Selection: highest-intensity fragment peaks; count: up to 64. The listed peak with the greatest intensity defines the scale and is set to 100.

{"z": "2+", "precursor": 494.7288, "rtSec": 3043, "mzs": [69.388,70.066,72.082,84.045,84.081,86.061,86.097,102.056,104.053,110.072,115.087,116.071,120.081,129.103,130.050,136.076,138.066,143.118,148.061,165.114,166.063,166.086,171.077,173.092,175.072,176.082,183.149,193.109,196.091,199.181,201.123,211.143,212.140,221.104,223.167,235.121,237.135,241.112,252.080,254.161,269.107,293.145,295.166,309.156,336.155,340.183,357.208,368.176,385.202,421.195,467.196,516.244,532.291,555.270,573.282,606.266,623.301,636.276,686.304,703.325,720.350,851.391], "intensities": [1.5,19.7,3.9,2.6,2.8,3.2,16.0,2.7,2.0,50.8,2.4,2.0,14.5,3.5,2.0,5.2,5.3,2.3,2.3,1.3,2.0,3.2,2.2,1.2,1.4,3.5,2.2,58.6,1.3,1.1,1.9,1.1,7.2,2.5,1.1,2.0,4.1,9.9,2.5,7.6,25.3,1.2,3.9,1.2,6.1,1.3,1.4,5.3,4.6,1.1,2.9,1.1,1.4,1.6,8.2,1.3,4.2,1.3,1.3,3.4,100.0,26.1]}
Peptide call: HMPRM[Oxidation]PGF [low]; alternatively HMPRMP[Oxidation]GF [low]
These differ only in where the modification sits.
Organism: Homo sapiens
Neutral mass: 987.443 Da
Fragment assignments (best match): 166.09 (y1), 467.20 (y4), 623.30 (y5), 720.35 (y6), 851.39 (y7), 269.11 (b2), 606.27 (y5-NH3), 703.33 (y6-NH3), 241.11 (a2), 254.16 (int PR), 385.20 (int MPR), 555.27 (int PRM[Oxidation]PG), 70.07 (P immonium), 104.05 (M immonium), 110.07 (H immonium), 120.08 (F immonium)

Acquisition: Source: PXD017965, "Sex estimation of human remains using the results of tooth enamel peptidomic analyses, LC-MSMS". The specimen is from Homo sapiens. Enzyme: none (no digestion step). Measured on Q Exactive.